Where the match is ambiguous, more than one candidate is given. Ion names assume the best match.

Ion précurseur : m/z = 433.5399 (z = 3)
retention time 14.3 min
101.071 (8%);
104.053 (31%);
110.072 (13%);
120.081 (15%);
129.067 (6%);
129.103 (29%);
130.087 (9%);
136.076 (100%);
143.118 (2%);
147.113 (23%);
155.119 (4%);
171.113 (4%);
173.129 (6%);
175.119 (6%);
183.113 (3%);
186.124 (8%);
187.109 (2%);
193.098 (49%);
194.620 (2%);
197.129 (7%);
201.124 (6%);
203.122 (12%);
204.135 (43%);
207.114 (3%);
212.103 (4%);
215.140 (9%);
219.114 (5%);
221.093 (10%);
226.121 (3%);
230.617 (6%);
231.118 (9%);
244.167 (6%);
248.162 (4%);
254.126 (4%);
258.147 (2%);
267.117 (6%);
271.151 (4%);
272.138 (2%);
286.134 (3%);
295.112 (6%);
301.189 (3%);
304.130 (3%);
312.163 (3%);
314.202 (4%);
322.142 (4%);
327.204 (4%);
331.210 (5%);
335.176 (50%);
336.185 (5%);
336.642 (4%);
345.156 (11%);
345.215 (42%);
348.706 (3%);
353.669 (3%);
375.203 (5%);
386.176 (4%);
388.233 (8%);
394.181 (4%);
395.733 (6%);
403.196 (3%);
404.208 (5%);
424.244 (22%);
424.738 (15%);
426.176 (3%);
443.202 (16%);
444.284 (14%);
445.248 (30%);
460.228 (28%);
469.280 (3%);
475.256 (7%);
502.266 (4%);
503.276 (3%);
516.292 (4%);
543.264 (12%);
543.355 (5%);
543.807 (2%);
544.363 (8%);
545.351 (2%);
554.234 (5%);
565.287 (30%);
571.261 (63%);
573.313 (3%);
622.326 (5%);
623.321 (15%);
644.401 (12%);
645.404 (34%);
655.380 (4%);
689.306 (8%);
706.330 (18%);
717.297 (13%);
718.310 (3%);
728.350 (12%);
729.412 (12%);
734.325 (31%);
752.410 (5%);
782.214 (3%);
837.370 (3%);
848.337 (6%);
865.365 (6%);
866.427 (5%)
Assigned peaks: y1 at 147.113; y2 at 204.135; y3 at 335.176; y5 at 565.287; y6 at 728.350; b2 at 271.151; b3 at 386.176; b4 at 443.202; b5 at 571.261; b5^2+ at 286.134; b6 at 734.325; b7 at 865.365; y1-H2O at 129.103; y1-NH3 at 130.087; y2-H2O at 186.124; y2-NH3 at 187.109; b2-NH3 at 254.126; b4-NH3 at 426.176; b5-NH3 at 554.234; b6-NH3 at 717.297; b7-NH3 at 848.337; a5 at 543.264; a6 at 706.330; a7 at 837.370; internal MV-CO at 203.122; internal MV at 231.118; internal YM-CO at 267.117; internal RD at 272.138; internal YM at 295.112; internal YMV at 394.181; immonium Q at 101.071; immonium M at 104.053; immonium Y at 136.076
First choice: NRDGQYMVMGK [99%]
Mods: none; Formula: C53H87N17O17S2; Precursor mass error: +5.5 ppm; Explained intensity: 51%; Bonds covered: 9 of 10; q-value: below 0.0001; Source protein: DNA-directed RNA polymerase subunit beta' (rpoC, Q727C6); Organism: Nitratidesulfovibrio vulgaris; Observed mass: 1297.598 Da
Likely co-fragmented peptide: GYTVVPTK, charge 2, m/z 432.75; its peaks: b2 at 221.093; y2 at 248.162; b3 at 322.142; y3 at 345.215; y4 at 444.284; y5 at 543.355; y6 at 644.401

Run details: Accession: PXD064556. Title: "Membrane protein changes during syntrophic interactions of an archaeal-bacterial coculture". The study's record names Nitratidesulfovibrio vulgaris str. Hildenborough and Methanococcus maripaludis S2. Experimental condition: material: whole cells; medium: CCMA medium, anaerobic, 37 °C; time: stationary phase. The digest was prepared with trypsin. The fragmentation method was HCD, and the measurements were made on Orbitrap Exploris 480.